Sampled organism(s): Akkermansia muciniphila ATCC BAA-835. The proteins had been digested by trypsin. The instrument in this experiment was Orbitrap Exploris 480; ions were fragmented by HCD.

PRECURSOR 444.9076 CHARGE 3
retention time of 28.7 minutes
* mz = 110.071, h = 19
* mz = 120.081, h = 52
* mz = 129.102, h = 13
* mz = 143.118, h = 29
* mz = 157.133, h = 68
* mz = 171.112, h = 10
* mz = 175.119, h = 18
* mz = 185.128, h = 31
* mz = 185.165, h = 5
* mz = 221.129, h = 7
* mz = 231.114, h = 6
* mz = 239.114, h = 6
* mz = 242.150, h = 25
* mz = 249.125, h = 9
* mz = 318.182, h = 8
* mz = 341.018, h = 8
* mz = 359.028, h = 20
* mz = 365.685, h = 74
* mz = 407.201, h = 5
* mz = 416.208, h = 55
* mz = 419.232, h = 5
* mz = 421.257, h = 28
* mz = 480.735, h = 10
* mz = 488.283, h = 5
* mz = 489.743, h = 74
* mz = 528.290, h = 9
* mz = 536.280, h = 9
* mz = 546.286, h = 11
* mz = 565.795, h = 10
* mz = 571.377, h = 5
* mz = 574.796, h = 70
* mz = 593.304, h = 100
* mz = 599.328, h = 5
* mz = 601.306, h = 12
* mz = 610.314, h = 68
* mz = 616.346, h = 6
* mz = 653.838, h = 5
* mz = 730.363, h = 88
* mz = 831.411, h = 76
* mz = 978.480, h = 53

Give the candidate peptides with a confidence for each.
LAGIFTHGDFVR
Chance of being right: 0.99

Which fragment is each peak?
  110.071 imm H
  120.081 imm F
  143.118 internal GI-CO
  157.133 a2
  171.112 internal GI
  175.119 y1
  185.128 b2
  221.129 internal FT-CO
  231.114 internal FT-H2O
  239.114 internal TH
  242.150 b3
  249.125 internal FT
  318.182 internal GIF
  365.685 y6²⁺
  407.201 y7-H2O²⁺
  416.208 y7²⁺
  419.232 internal GIFT
  421.257 y3
  480.735 y8-H2O²⁺
  489.743 y8²⁺
  536.280 y4
  546.286 y9²⁺
  565.795 y10-H2O²⁺
  574.796 y10²⁺
  593.304 y5
  601.306 y11-H2O²⁺
  610.314 y11²⁺
  730.363 y6
  831.411 y7
  978.480 y8

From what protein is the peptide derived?
KpsF/GutQ family protein (Amuc_0523, B2UNZ1), residues 243 to 254.

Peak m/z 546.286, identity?
The identity of the m/z 546.286 peak is y9²⁺: the last 9 residues (IFTHGDFVR), charge 2+.